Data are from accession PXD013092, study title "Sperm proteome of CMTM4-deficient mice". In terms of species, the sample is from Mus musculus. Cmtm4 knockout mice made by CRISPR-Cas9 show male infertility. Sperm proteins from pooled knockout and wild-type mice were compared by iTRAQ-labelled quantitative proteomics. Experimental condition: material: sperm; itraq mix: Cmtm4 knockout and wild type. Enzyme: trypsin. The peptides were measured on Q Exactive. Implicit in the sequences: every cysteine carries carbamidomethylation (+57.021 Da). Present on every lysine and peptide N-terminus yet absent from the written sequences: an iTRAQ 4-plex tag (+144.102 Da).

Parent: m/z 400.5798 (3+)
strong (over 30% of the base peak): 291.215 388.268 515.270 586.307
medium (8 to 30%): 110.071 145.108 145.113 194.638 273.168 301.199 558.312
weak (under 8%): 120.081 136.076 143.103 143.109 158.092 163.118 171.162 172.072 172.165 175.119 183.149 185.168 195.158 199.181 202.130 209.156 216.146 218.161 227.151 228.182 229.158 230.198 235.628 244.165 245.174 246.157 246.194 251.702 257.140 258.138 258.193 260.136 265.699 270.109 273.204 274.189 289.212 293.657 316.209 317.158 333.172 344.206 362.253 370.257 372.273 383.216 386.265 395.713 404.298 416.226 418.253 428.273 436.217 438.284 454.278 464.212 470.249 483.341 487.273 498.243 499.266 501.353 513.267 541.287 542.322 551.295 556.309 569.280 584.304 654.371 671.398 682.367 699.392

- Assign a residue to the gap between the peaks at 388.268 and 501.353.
  With a residue mass of 113.084, leucine or isoleucine (L/I) matches the gap of 113.085.

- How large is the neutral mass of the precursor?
  1198.718 Da, the result of (m/z minus 1.00728) times 3.

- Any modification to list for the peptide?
  The answer is no.

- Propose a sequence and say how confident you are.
  - QAGNALLPK, 90%

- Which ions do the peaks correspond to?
  b4 = 515.270 | y2 = 388.268 | b5 = 586.307 | y1 = 291.215 | a5 = 558.312 | y2 2+ = 194.638 | cleaved tag = 145.108 | b1 = 273.168 | b2 = 344.206 | b6 = 699.392 | a4 = 487.273 | y2-H2O = 370.257 | y3 = 501.353 | b4-NH3 = 498.243 | b5-NH3 = 569.280 | a6 = 671.398 | a1 = 245.174 | y1-H2O = 273.204 | b3-H2O = 383.216 | y3-H2O = 483.341 | b6-NH3 = 682.367 | a2 = 316.209 | y1-NH3 = 274.189 | internal GN = 172.072

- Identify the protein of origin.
  Aldo-keto reductase family 1 member B7 (Akr1b7, P21300), residues 117 to 125.